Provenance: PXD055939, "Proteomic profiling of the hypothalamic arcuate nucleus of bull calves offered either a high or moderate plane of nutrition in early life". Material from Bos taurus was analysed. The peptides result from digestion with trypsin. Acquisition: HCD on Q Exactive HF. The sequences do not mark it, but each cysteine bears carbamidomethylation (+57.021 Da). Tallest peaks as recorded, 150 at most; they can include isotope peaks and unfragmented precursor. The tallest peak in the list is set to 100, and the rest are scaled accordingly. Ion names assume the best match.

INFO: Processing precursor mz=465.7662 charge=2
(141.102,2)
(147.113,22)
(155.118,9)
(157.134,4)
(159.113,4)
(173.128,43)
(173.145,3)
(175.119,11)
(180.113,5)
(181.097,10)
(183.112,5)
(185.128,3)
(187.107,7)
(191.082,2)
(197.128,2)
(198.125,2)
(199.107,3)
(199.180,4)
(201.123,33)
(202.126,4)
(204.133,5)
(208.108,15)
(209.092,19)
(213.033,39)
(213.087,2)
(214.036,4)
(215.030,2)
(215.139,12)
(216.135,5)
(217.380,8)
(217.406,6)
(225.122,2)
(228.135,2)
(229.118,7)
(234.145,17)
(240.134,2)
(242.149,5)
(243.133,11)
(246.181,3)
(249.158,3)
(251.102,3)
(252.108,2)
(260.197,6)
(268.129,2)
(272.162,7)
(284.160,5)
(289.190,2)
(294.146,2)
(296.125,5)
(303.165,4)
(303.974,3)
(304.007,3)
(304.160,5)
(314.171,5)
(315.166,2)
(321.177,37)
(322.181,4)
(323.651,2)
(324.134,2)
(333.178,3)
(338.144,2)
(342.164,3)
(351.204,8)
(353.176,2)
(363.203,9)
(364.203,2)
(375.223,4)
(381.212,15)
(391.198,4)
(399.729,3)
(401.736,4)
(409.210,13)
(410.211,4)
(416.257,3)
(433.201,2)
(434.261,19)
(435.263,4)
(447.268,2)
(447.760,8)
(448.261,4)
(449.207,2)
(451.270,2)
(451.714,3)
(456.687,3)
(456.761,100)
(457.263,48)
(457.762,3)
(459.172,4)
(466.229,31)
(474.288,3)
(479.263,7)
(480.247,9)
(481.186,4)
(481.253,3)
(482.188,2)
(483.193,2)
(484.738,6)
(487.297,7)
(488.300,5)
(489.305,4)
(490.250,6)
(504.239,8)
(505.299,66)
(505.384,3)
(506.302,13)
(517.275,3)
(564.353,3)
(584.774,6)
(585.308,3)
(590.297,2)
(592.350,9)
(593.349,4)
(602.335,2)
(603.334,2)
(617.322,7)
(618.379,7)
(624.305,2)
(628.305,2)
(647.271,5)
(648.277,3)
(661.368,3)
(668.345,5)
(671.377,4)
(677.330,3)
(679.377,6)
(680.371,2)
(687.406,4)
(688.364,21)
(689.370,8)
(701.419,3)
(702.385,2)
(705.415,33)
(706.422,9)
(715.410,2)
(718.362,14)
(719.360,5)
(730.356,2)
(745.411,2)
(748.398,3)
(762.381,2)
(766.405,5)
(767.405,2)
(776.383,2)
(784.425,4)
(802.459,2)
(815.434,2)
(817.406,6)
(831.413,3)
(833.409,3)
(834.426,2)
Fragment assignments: 147.113 y1, 157.134 int(IA-CO), 173.128 int(SI-CO), 183.112 int(SI-H2O), 185.128 int(IA), 198.125 a2, 201.123 int(SI), 202.126 int(SI)+i, 208.108 b2-H2O, 209.092 b2-NH3, 216.135 y2-H2O, 234.145 y2, 272.162 int(SIA), 296.125 b3-NH3, 303.165 y3-H2O, 321.177 y3, 322.181 y3+i, 401.736 y8^2, 409.210 b4-NH3, 410.211 b4-NH3+i, 434.261 y4, 435.263 y4+i, 456.761 precursor-H2O^2, 457.263 precursor-H2O^2+i, 457.762 precursor-H2O^2+2i, 479.263 b5-H2O, 480.247 b5-NH3, 481.253 b5-NH3+i, 505.299 y5, 506.302 y5+i, 592.350 b6-H2O, 593.349 b6-H2O+i, 618.379 y6, 679.377 b7-H2O, 687.406 y7-H2O, 705.415 y7, 706.422 y7+i, 766.405 b8-H2O, 767.405 b8-H2O+i, 784.425 b8
Interpretation: QPSIAISSK [0.99]
Molecular formula: C40H71N11O14
Error: -0.4 ppm
Cleavages seen: 8 of 8
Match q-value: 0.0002